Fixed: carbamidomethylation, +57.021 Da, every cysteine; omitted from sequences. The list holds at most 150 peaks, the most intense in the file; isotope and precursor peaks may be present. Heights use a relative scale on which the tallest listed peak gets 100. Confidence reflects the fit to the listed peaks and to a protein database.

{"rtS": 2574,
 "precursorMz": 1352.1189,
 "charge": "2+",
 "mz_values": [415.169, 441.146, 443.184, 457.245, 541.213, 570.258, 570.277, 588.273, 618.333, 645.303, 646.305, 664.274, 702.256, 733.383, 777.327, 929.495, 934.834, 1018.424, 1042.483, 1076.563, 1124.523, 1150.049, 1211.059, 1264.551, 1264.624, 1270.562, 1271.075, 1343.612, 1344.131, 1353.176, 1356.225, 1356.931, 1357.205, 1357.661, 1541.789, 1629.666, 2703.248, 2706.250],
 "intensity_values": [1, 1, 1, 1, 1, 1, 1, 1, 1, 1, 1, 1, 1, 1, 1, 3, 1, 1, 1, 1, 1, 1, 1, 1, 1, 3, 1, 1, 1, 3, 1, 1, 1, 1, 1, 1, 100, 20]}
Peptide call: ATIGNMGPEYGATCGFFPVDQETLK
Confidence in the match: uncertain, 60%
Other possibilities: none of these, uncertain, 40%
Neutral mass: 2702.223 Da
Peak assignments:
733.383 → y6
929.495 → y8
1076.563 → y9
457.245 → b5
588.273 → b6
645.303 → b7
570.277 → b6-H2O
1343.612 → precursor-NH3²⁺
2703.248 → precursor
646.305 → b7+i

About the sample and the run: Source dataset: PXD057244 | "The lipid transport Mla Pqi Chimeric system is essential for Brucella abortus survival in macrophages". The sample was prepared from Brucella abortus. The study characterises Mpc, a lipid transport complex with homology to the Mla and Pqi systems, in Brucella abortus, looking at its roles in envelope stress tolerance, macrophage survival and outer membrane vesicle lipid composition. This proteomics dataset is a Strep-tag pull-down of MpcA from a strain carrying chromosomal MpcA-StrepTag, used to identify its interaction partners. Cells lysed with DDM buffer and sonicated; avidin blocking; MpcA-StrepTag affinity purification on MagStrep XT beads; FASP tryptic digestion; LC-MS/MS on a timsTOF Pro. Experimental condition: material: cell lysate; extract: Strep-tag affinity pull-down of MpcA (MagStrep XT beads). The proteins had been digested by trypsin. The peptides were measured on timsTOF Pro.